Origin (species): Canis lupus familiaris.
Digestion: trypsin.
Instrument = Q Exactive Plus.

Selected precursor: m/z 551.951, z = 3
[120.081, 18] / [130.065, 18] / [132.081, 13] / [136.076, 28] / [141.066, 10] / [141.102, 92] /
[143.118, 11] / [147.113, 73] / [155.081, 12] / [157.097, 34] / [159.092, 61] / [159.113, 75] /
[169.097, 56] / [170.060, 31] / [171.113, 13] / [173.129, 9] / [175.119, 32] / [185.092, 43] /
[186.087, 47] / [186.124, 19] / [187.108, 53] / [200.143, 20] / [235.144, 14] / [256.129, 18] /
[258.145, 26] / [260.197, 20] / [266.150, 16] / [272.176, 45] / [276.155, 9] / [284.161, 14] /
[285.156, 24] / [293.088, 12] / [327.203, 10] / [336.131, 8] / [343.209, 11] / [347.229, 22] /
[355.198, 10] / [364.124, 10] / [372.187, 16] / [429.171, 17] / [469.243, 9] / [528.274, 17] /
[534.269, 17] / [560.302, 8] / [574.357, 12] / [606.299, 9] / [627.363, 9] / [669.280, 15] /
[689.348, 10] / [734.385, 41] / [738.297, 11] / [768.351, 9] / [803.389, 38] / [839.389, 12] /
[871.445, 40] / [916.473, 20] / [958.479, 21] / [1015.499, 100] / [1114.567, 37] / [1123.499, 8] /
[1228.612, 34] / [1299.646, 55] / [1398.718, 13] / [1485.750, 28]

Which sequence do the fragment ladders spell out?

Neutral mass 1652.831 Da (precursor m/z 551.951, 3+).

y ladder, read from the C-terminal end, beginning with water plus a proton (19.018):
y1 147.113: +128.095 = K
y2 260.197: +113.084 = L/I
y3 347.229: +87.032 = S
y5 574.357: +227.128 = possibly A + R, or L/I + N, or Q + V (order not shown)
y6 734.385: +160.028 = C(+57.02)
y7 871.445: +137.060 = H
y8 958.479: +87.034 = S
y9 1015.499: +57.020 = G
y10 1114.567: +99.068 = V
y11 1228.612: +114.045 = N
y12 1299.646: +71.034 = A
y13 1398.718: +99.072 = V
y14 1485.750: +87.032 = S
From: last y ion; to: whole peptide (MH+); difference: 168.09 = possibly A + P (order not shown)

Series: b; read from: N-terminus; start: a proton (1.007):
b2 169.097: +168.090 = possibly A + P (order not shown)
b3 256.129: +87.032 = S
b4 355.198: +99.069 = V

Partial sequence: [gap 168.090]SVANVGSHC(+57.02)[gap 227.128]SLK. Mass does not tell L from I, so L stands for either.

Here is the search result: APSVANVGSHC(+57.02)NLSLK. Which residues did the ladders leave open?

168.090 = AP (calculated 168.090)
227.128 = NL (calculated 227.127)
Total: 1652.830 Da calculated, 1652.831 Da from the precursor.

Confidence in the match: high
Explained peaks: 1015.499: y9 | 141.102: a2 | 159.113: SV-CO internal | 147.113: y1 | 169.097: b2 | 1299.646: y12 | 187.108: SV internal | 186.087: AN internal | 185.092: PS internal | 734.385: y6 | 871.445: y7 | 1114.567: y10 | 1228.612: y11 | 157.097: VG internal | 1485.750: y14 | 258.145: SVA internal | 285.156: VAN internal | 347.229: y3 | 958.479: y8 | 260.197: y2 | 256.129: b3 | 528.274: y15+++ | 266.150: PSV-H2O internal | 372.187: SVAN internal | 284.161: PSV internal | 1398.718: y13 | 171.113: VA internal | 574.357: y5 | 143.118: VA-CO internal | 355.198: b4 | 327.203: a4 | 469.243: PSVAN internal | 606.299: y11-NH3++